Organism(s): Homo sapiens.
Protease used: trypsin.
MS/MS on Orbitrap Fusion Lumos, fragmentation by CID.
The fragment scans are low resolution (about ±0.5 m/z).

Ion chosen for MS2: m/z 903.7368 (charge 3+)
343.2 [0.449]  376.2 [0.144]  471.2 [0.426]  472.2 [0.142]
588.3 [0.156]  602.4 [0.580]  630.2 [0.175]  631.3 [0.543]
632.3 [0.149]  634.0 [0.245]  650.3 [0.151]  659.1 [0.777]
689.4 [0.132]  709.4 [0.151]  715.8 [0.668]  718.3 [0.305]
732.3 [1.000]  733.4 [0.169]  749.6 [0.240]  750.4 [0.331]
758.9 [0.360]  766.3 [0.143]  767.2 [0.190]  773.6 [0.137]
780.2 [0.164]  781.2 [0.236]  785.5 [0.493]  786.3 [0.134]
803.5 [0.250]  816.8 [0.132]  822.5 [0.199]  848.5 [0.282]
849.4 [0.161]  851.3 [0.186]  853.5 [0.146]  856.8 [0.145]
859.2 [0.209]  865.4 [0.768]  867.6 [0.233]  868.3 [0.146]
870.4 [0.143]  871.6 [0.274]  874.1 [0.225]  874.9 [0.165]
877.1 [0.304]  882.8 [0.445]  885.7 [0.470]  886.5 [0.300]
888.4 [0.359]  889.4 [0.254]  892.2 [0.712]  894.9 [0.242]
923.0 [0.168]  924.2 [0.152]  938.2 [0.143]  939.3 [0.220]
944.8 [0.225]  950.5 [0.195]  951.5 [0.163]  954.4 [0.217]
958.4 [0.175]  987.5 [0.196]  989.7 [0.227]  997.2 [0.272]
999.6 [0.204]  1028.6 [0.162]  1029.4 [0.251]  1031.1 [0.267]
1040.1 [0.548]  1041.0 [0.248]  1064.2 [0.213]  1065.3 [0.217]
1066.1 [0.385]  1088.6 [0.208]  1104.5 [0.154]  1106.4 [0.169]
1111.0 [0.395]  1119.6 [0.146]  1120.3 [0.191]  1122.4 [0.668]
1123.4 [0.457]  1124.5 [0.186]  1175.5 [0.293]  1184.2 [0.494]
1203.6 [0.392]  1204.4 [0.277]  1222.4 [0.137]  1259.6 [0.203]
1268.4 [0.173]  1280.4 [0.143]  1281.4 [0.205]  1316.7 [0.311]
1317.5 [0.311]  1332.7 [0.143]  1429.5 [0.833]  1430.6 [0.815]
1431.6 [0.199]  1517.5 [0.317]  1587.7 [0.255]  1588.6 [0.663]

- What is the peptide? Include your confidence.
  (+229.16)-IC(+57.02)DFC(+57.02)YDLLSAGDM(+15.99)ATC(+57.02)QPAR 99%

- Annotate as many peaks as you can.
  y3 or b1 343.2, y4 471.2, y4 M+1 472.2, y5 631.3, y5 M+1 632.3, y6 732.3, y6 M+1 733.4, b10(2+) 758.9, b11-H2O(2+) 785.5, b13-H2O(2+) 871.6, y8 950.5, b14(2+) 954.4, b15(2+) 989.7, b16-H2O(2+) 1031.1, b16(2+) 1040.1, y9 1065.3, b17-H2O(2+) 1111.0, y10 1122.4, y10 M+1 1123.4, y20(2+) or b18(2+) 1184.2, b7 1203.6, b7 M+1 1204.4, b8 1316.7, b8 M+1 1317.5, b9 1429.5, b9 M+1 1430.6, b11 1587.7

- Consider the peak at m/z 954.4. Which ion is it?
  m/z 954.4 represents b14(2+), namely the first 14 residues (ICDFCYDLLSAGDM), charge 2+.